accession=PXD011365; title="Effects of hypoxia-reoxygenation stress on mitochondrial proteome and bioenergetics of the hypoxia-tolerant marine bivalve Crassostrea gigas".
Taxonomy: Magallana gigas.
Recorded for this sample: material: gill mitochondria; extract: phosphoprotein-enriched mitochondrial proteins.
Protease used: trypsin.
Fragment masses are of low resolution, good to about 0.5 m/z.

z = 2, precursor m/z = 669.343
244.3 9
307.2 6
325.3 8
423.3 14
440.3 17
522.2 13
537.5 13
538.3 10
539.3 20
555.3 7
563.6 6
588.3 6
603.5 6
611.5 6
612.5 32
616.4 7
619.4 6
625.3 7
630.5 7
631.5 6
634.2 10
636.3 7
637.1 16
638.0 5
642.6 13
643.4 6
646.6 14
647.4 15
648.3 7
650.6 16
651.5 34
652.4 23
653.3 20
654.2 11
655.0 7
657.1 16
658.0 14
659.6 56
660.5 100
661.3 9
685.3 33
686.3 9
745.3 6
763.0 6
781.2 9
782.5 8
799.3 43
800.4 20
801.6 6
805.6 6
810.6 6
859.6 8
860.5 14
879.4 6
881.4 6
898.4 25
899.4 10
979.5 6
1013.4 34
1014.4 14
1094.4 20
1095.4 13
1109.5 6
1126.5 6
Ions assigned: 244.3 -> y2 +PK; 588.3 -> y5 +TQD; 685.3 -> y6 +P; 799.3 -> y7 +N; 898.4 -> y8 +V; 1013.4 -> y9 +D; 1126.5 -> y10 +L; 612.5 -> y11^2+ +P; 325.3 -> b3 +NPL; 440.3 -> b4 +D; 539.3 -> b5 +V; 653.3 -> b6 +N; 979.5 -> b9 +PTQ; 1094.4 -> b10 +D; 881.4 -> y8-NH3; 1109.5 -> y10-NH3; 307.2 -> b3-H2O; 423.3 -> b4-NH3; 522.2 -> b5-NH3; 636.3 -> b6-NH3; 625.3 -> a6; 660.5 -> prec-H2O^2+; 654.2 -> b6 M+1; 686.3 -> y6 M+1; 800.4 -> y7 M+1; 899.4 -> y8 M+1; 1014.4 -> y9 M+1; 1095.4 -> b10 M+1
What it could be: {"NPLDVNPTQDPK": 0.90}
Modifications: none; Elemental formula: C57H92N16O21; Cleavages seen: 9 of 11; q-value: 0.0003; Observed mass: 1336.671 Da